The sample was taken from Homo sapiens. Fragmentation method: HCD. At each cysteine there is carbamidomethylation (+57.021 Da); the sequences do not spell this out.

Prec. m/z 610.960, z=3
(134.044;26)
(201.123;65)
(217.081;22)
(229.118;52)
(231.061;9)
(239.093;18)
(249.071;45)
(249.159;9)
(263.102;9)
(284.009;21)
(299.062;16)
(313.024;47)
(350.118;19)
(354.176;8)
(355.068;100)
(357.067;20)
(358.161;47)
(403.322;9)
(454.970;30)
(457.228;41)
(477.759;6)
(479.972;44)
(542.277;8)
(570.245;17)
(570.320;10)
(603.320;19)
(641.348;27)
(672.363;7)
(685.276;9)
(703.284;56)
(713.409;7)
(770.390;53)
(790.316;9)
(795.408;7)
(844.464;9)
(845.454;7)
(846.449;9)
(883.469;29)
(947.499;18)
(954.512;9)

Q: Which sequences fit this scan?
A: DLEVLAEIASSPAGQTDD [90%]

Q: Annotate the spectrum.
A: [(134.044, "y1"), (249.071, "y2"), (350.118, "y3"), (703.284, "y7"), (790.316, "y8"), (229.118, "b2"), (358.161, "b3"), (457.228, "b4"), (641.348, "b6"), (770.390, "b7"), (883.469, "b8"), (954.512, "b9"), (231.061, "y2-H2O"), (685.276, "y7-H2O"), (201.123, "a2"), (217.081, "int. TD"), (354.176, "int. PAGQ")]

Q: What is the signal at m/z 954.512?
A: The annotation at m/z 954.512 is b9, which stands for the first 9 residues (DLEVLAEIA), charge 1+.